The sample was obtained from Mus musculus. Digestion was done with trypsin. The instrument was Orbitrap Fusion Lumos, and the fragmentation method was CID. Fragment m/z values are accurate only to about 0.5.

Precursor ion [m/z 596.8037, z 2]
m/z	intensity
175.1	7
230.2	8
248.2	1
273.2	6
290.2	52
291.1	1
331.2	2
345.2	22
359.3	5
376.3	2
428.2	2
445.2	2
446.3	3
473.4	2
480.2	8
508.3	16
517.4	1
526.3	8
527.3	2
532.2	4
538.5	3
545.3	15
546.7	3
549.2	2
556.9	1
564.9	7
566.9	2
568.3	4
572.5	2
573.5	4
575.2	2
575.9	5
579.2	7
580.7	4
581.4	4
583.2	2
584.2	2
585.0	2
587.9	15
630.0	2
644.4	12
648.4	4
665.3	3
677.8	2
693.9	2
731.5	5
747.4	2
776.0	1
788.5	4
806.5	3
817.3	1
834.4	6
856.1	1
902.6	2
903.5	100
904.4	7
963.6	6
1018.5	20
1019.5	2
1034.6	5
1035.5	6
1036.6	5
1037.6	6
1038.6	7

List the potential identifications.
[+229.1629]-ESVVSGDDR [0.99]

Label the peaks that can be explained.
175.1 -> y1, 273.2 -> y2-NH3, 290.2 -> y2, 331.2 -> a1, 359.3 -> b1, 445.2 -> y4-NH3, 446.3 -> b2, 532.2 -> y5-NH3, 545.3 -> b3, 587.9 -> p-H2O++, 644.4 -> b4, 648.4 -> y6, 731.5 -> b5, 788.5 -> b6, 834.4 -> y8, 903.5 -> b7, 904.4 -> b7 13C, 1018.5 -> b8, 1019.5 -> b8 13C

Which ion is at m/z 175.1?
It is y1 at m/z 175.1: the last residue (R), charge 1+.

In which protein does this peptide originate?
Microtubule-associated protein 1B (Map1b, P14873), residues 988 to 996.

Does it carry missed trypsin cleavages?
There are none.